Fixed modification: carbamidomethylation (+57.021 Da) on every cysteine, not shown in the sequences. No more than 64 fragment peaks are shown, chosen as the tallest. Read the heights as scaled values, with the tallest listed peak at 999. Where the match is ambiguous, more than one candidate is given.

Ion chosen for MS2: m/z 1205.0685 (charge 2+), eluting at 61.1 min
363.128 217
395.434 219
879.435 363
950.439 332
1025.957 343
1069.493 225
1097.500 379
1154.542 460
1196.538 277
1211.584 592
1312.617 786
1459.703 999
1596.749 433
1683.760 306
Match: TSGIFGYSHFTGGFAGGQAEYVR (0.90)
Modifications: none; Calculated mass: 2408.1186 Da; Backbone bonds with an ion: 9 of 22; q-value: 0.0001; Protein: Alcohol dehydrogenase-like N-terminal domain-containing protein (ASPBRDRAFT_45633, A0A1L9UCB3); Location: 161-183; Precursor neutral mass: 2408.122 Da; Residues whose order the peaks leave open: T1-I4, F5-Y7, F14-A15, G16-R23
Fragment assignments: y8 = 879.435, b9 = 950.439, y19++ = 1025.957, b10 = 1097.500, y11 = 1154.542, precursor-NH3++ = 1196.538, y12 = 1211.584, b13 = 1312.617, y14 = 1459.703, y15 = 1596.749, y16 = 1683.760

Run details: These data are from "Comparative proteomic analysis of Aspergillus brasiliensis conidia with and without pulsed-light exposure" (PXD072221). Organism of origin: Aspergillus brasiliensis CBS 101740. Sample details: strain: CBS 101740; material: conidia; treatment: pulsed light; dose: 1.24 J/cm2. Digestion was done with trypsin. Instrument of acquisition: Q Exactive HF.